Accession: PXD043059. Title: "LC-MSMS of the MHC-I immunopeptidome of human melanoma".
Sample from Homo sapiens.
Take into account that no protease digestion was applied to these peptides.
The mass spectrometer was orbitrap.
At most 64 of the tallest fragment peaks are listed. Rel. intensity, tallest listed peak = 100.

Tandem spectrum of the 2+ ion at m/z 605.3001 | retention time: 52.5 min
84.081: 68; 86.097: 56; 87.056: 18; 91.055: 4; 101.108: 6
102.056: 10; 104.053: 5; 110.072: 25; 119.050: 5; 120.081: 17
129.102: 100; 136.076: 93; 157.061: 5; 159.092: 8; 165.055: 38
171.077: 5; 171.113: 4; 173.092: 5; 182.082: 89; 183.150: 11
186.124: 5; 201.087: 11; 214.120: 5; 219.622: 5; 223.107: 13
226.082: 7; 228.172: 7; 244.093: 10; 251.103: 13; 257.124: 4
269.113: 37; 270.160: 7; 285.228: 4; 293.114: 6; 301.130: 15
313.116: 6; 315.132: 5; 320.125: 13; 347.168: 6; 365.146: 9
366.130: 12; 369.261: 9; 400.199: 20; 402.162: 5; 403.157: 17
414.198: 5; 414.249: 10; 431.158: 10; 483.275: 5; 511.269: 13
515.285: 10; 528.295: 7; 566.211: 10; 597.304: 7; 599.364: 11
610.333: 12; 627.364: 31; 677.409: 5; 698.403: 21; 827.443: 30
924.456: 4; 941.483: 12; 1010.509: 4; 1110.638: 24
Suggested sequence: KVWNVAENSY, 99%
PTMs: none
Chemical formula: C55H80N14O17
Theoretical neutral mass: 1208.5826 Da
Error: +2.5 ppm
Share of listed intensity explained: 60%
From protein: U3 small nucleolar RNA-interacting protein 2 (RRP9, O43818)
Protein positions: 266-275
Measured neutral mass: 1208.586 Da
Annotated peaks:
immonium K-NH3 84.081
immonium N 87.056
a1 101.108
immonium E 102.056
immonium Y 136.076
immonium W 159.092
int. VA 171.113
int. AE-CO 173.092
y1 182.082
int. NV-CO 186.124
int. AE 201.087
int. NV 214.120
int. EN-H2O 226.082
b2 228.172
int. EN 244.093
y2-H2O 251.103
y2 269.113
int. WN 301.130
int. AEN 315.132
y3-H2O 365.146
y3-NH3 366.130
int. VWN 400.199
int. AENS 402.162
int. NVAE 414.198
b3 414.249
b4-NH3 511.269
b4 528.295
y5-NH3 566.211
a5 599.364
b5-NH3 610.333
b5 627.364
b6 698.403
b7 827.443
b8-NH3 924.456
b8 941.483
b9-H2O 1010.509